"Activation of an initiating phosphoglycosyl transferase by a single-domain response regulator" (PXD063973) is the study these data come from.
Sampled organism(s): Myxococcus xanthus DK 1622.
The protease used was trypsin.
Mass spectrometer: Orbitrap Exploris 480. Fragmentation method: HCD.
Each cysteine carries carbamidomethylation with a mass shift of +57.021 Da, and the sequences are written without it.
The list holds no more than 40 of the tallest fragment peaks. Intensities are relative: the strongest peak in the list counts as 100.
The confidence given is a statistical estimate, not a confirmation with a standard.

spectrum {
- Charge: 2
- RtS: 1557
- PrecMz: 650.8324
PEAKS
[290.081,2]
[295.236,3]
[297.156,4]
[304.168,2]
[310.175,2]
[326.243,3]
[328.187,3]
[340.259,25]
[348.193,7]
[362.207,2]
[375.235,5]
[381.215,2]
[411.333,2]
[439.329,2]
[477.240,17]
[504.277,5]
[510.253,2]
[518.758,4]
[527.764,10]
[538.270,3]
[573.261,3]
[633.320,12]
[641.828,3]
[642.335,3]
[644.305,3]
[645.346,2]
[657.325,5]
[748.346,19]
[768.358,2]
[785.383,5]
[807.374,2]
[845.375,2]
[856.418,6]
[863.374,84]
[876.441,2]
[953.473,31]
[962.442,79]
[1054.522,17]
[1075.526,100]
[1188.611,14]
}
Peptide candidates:
  FVTPAQFEAYK 0.99
Modifications: none
Formula: C63H89N13O17
Matched intensity: 25%
Bond coverage: 8 of 10
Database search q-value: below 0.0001
From protein: Lipoyl synthase (lipA, Q1D4N0)
Organism: Myxococcus xanthus
Residues the ladder does not order: F1-V2, Y10-K11
Fragment annotation:
310.175  y2
381.215  y3
510.253  y4
657.325  y5
785.383  y6
856.418  y7
953.473  y8
477.240  y8 2+
1054.522  y9
527.764  y9 2+
348.193  b3
768.358  y6-NH3
518.758  y9-H2O 2+
641.828  precursor-H2O 2+
297.156  PAQ internal
644.305  PAQFEA internal
642.335  precursor-H2O 2+ M+1